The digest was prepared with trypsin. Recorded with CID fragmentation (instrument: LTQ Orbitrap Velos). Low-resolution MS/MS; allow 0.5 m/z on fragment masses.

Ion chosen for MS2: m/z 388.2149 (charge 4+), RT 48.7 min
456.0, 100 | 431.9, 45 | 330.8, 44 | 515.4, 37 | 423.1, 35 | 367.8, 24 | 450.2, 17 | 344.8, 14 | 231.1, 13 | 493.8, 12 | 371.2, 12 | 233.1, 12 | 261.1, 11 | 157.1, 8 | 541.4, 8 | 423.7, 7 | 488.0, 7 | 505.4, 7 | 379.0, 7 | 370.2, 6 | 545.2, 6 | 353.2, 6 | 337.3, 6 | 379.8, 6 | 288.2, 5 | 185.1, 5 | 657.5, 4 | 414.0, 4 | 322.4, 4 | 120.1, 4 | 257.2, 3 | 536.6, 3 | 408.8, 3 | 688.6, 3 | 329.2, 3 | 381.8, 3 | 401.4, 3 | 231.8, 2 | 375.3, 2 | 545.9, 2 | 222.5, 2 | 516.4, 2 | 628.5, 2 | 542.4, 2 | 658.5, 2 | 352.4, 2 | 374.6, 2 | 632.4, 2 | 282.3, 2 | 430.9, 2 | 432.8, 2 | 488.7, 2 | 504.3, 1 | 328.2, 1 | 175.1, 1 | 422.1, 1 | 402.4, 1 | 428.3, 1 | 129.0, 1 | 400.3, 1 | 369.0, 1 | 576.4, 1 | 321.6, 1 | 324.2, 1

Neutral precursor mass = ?
From (m/z − 1.00728) × 4 we get 1548.830 Da.

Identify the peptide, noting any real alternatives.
{"AIKDLFQSADWKK": 0.99}

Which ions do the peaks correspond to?
231.1 = y3^2 +WKK, 367.8 = y6^2 +SAD, 431.9 = y7^2 +Q, 505.4 = y8^2 +F, 456.0 = y11^3 +KDL, 493.8 = y12^3 +I, 185.1 = b2 +AI, 541.4 = b5 +KDL, 688.6 = b6 +F, 344.8 = b6^2, 408.8 = b7^2 +Q, 257.2 = y2-H2O, 157.1 = a2 or b3^2, 120.1 = imm F, 542.4 = b5 iso1

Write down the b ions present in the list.
b2, b5, b6 and b7.

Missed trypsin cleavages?
It contains 2, located after K3 and K12.